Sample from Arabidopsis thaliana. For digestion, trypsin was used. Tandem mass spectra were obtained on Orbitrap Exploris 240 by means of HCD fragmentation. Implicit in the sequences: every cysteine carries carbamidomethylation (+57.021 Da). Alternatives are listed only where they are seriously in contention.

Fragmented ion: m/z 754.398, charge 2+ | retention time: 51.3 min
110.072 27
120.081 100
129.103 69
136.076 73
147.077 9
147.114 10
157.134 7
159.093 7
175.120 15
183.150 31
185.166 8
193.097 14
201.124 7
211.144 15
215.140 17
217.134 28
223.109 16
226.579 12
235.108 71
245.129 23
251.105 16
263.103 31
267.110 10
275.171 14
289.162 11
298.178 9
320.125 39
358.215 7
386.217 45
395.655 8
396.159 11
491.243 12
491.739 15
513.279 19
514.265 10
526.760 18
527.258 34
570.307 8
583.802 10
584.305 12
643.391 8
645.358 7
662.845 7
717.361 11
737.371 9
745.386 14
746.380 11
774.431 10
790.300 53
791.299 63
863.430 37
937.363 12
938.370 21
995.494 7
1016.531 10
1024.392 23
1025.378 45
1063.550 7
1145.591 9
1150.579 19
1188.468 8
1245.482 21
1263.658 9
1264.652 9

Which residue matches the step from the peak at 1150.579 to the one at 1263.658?
The peaks are 113.079 apart, matching leucine or isoleucine (L/I) with residue mass 113.084.

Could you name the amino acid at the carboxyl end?
Glutamine, symbol Q.

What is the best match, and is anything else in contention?
FPLSSLPENTFKQ, confident

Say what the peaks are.
imm(F)	120.081
y1	147.077
a2	217.134
b2	245.129
y2	275.171
PLS internal	298.178
b3	358.215
b5-H2O	514.265
b6	645.358
PENTFK internal	717.361
p-H2O 2+	745.386
y7	863.430
y9	1063.550
y10	1150.579
y11	1263.658
y11 isotope	1264.652
Probable co-eluting peptide: SYLENQMAVALGGR [z=2] - y1 175.120, b2 251.105, y3 289.162, y7 643.391, y8 774.431, y10 1016.531